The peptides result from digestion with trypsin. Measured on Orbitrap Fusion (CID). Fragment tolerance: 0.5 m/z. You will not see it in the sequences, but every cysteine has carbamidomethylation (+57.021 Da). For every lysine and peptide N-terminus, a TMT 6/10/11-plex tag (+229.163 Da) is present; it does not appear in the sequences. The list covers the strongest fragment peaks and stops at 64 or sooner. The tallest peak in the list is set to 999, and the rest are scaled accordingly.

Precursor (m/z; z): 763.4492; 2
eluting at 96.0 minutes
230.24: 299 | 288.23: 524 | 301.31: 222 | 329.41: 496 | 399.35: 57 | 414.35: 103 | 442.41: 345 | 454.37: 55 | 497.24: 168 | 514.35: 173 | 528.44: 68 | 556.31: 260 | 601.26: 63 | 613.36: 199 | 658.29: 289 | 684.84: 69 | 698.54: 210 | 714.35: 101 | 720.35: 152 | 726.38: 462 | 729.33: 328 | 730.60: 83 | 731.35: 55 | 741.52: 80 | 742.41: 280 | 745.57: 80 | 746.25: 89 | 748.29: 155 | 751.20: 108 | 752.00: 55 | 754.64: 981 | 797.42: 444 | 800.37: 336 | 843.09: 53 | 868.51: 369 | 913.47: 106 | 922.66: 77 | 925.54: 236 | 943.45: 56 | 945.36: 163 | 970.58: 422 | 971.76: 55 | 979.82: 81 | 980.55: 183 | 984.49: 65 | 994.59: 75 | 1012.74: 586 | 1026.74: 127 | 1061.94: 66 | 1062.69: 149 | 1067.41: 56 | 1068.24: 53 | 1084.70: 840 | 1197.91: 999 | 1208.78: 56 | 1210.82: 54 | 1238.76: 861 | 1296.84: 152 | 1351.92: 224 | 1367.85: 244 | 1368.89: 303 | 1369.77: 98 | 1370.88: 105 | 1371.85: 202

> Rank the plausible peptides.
{"VINGLAAGSPEIR": "99%"}

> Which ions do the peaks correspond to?
288.23 = y2+; 301.31 = a1+; 329.41 = b1+; 399.35 = y3-H2O+; 414.35 = a2+; 442.41 = b2+; 497.24 = y4-NH3+; 514.35 = y4+; 528.44 = a3+; 556.31 = b3+; 601.26 = y5+; 613.36 = b4+; 658.29 = y6+; 698.54 = a5+; 726.38 = b5+; 729.33 = y7+; 754.64 = parent-H2O++; 797.42 = b6+; 800.37 = y8+; 868.51 = b7+; 913.47 = y9+; 925.54 = b8+; 970.58 = y10+; 971.76 = y10+ iso1; 984.49 = a9+; 994.59 = b9-H2O+; 1012.74 = b9+; 1084.70 = y11+; 1197.91 = y12+; 1210.82 = a11+; 1238.76 = b11+; 1351.92 = b12+

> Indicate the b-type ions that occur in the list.
b1, b2, b3, b4, b5, b6, b7, b8, b9, b11 and b12.

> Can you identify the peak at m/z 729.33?
The peak at m/z 729.33 is y7+: the last 7 residues (AGSPEIR), charge 1+.